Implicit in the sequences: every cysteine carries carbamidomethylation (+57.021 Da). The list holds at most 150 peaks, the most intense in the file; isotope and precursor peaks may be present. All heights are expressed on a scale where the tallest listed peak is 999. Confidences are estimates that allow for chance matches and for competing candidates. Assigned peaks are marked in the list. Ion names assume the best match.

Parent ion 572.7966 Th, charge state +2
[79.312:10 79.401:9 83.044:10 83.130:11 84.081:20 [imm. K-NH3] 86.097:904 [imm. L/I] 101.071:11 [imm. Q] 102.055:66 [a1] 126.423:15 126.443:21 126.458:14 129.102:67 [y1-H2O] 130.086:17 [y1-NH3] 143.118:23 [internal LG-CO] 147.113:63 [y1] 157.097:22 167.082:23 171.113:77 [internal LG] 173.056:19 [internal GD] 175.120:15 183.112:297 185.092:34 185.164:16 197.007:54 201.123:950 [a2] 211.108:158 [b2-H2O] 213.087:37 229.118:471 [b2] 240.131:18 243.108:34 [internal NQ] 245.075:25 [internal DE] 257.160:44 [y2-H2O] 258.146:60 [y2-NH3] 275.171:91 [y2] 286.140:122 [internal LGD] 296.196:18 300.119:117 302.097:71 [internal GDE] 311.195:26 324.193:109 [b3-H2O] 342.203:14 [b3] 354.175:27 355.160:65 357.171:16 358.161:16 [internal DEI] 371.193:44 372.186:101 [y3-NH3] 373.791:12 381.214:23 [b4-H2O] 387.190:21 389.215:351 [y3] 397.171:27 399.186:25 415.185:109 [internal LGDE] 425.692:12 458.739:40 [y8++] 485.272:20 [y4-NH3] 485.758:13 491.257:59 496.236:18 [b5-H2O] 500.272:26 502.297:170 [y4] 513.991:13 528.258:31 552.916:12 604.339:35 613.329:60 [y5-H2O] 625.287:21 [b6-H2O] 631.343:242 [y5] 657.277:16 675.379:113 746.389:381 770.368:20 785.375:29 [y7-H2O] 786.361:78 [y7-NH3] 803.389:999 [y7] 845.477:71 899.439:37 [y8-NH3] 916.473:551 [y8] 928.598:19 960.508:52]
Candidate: EVLGDEINQK (99%)
Calculated mass: 1143.5772 Da | Explained intensity: 77% | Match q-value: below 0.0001 | From protein: Alanine--tRNA ligase (ALA1, A0A8S8ZG11) | Organism: Sordaria macrospora | Measured neutral mass: 1143.579 Da
Likely also present: SPDVAAISQTR (2+), giving y1 175.120, b2 185.092, b3 300.119, b4 399.186, y4 491.257, y5 604.339, y6 675.379, y9 960.508

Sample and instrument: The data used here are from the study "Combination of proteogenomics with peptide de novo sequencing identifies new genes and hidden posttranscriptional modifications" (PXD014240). The material is from Sordaria macrospora. Recorded for this sample: strain: R19027 (wild type); genotype: wild type; genome: PRJNA391581; material: mycelium; time: 7 days; medium: BMM liquid medium; method: trypsin digestion, pH 8. Digestion protease: trypsin.